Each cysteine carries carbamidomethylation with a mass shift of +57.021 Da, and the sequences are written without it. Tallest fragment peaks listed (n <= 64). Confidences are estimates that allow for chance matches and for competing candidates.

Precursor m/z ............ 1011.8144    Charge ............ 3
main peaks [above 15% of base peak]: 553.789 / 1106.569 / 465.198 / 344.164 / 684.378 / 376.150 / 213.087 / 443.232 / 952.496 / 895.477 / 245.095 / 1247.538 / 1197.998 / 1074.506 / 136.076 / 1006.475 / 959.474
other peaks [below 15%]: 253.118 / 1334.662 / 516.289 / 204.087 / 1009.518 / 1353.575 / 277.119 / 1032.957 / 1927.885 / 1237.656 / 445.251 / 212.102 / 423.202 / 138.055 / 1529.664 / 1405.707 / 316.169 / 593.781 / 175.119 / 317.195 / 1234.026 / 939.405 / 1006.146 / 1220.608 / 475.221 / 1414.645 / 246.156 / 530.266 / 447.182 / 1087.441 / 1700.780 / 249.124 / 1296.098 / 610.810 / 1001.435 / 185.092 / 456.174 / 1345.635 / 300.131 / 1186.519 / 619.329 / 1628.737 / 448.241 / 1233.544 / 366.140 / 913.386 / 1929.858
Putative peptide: [Acetyl]-AMVVSSWRDPQDDVAGGNPGGPNPAAQAAR (99%)
Calculated monoisotopic mass: 3032.4159 Da
Precursor mass error: +1.8 ppm
Explained intensity: 66%
Species: Homo sapiens
Observed mass: 3032.421 Da
Fragment annotation: y1 at 175.119; int(DP-CO) at 185.092; int(NP) at 212.102; int(DP) at 213.087; b2 at 245.095; y2 at 246.156; int(AGGN) at 300.131; a3 at 316.169; y3 at 317.195; b3 at 344.164; int(PGGPN) at 423.202; b4 at 443.232; y4 at 445.251; y9++ at 448.241; int(DPQD) at 456.174; y5 at 516.289; b5 at 530.266; y12++ at 553.789; y13++ at 610.810; y7 at 684.378; y9 at 895.477; y10 at 952.496; b8 at 959.474; precursor-NH3+++ at 1006.146; precursor-NH3+++ isotope at 1006.475; y11 at 1009.518; b20-NH3++ at 1032.957; b9 at 1074.506; y12 at 1106.569; y13 at 1220.608; y26++ at 1296.098; y15 at 1334.662; y27++ at 1345.635; b12 at 1414.645; b13 at 1529.664; b14 at 1628.737

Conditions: The analysed material came from Homo sapiens. The protease used was trypsin. The method of fragmentation was HCD.